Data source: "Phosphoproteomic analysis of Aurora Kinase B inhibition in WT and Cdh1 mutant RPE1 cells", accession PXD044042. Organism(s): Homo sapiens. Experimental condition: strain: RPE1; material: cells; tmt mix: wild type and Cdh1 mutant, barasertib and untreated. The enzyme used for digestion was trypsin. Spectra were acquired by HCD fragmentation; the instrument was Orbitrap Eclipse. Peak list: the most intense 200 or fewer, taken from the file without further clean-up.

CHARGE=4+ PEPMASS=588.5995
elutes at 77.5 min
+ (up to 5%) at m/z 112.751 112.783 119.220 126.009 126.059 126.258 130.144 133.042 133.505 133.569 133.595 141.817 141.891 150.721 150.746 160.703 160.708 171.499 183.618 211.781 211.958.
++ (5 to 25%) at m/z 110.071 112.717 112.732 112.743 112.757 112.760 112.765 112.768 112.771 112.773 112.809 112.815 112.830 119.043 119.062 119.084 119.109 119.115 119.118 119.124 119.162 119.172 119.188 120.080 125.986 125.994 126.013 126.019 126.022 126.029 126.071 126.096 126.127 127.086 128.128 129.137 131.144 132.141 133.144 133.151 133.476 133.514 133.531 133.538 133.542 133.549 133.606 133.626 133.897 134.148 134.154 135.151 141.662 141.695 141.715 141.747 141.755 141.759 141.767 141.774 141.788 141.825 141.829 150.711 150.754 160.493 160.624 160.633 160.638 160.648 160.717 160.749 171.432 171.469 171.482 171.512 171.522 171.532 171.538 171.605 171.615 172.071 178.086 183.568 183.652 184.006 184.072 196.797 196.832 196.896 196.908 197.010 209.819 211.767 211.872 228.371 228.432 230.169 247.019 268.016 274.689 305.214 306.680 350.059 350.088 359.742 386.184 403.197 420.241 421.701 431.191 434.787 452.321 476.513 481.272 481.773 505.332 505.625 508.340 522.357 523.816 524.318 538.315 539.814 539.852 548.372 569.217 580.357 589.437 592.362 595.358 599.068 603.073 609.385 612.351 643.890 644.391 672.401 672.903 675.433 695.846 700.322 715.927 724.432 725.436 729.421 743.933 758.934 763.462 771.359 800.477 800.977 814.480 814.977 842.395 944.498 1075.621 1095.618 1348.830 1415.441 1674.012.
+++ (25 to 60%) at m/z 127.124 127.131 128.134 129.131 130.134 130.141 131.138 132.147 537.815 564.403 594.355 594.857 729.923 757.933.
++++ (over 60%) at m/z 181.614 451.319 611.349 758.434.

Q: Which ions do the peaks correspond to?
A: 126.127: reporter ion, 127.124: reporter ion, 127.131: reporter ion, 128.128: reporter ion, 128.134: reporter ion, 129.131: reporter ion, 129.137: reporter ion, 130.134: reporter ion, 130.141: reporter ion, 130.144: reporter ion, 131.138: reporter ion, 131.144: reporter ion, 132.141: reporter ion, 132.147: reporter ion, 133.042: immonium C(cam), 133.144: reporter ion, 133.151: reporter ion, 134.148: reporter ion, 134.154: reporter ion, 135.151: reporter ion, 305.214: whole tag, 420.241: b1, 451.319: y1, 452.321: y1 13C, 481.272: b6++, 481.773: b6++ 13C, 505.332: a2, 537.815: b7++, 538.315: b7++ 13C, 594.355: b8++, 594.857: b8++ 13C, 595.358: b8++ 13C2, 611.349: y2, 612.351: y2 13C, 643.890: b9++, 644.391: b9++ 13C, 672.401: b10++, 672.903: b10++ 13C, 724.432: y3, 725.436: y3 13C, 729.421: b11++, 757.933: b12++, 814.480: b13++

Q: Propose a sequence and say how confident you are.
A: (tmtpro)-DLRSANILVGNGLIC(cam)K(tmtpro) [very strong, 99%]